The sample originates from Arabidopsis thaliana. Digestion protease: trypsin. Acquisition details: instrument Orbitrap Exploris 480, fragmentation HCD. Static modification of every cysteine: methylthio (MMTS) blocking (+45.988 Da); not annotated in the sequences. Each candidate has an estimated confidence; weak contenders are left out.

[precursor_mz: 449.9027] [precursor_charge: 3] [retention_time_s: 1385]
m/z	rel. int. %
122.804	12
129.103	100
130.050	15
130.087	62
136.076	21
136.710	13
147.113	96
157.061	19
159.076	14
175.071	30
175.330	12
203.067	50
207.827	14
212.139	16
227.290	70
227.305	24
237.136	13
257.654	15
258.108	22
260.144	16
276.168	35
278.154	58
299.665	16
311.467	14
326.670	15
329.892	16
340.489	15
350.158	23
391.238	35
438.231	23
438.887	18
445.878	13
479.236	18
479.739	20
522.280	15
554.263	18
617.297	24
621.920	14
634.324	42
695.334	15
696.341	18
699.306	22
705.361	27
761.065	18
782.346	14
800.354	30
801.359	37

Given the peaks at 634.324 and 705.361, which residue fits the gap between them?
The distance between the peaks is 71.037, which fits the residue mass of alanine (A), 71.037.

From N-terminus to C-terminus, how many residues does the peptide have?
The peptide is 11 residues long.

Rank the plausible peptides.
KKQEEANEIMK
Confidence: confident

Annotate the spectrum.
129.103 is b2²⁺ | 130.087 is y1-NH3 | 147.113 is y1 | 257.654 is b4²⁺ | 260.144 is y2-H2O | 278.154 is y2 | 391.238 is y3 | 479.236 is b8²⁺ | 479.739 is b8²⁺ iso1 | 617.297 is y5-NH3 | 634.324 is y5 | 705.361 is y6

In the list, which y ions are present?
y1, y2, y3, y5 and y6.

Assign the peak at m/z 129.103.
That's b2²⁺ at m/z 129.103, in other words the first 2 residues (KK), charge 2+.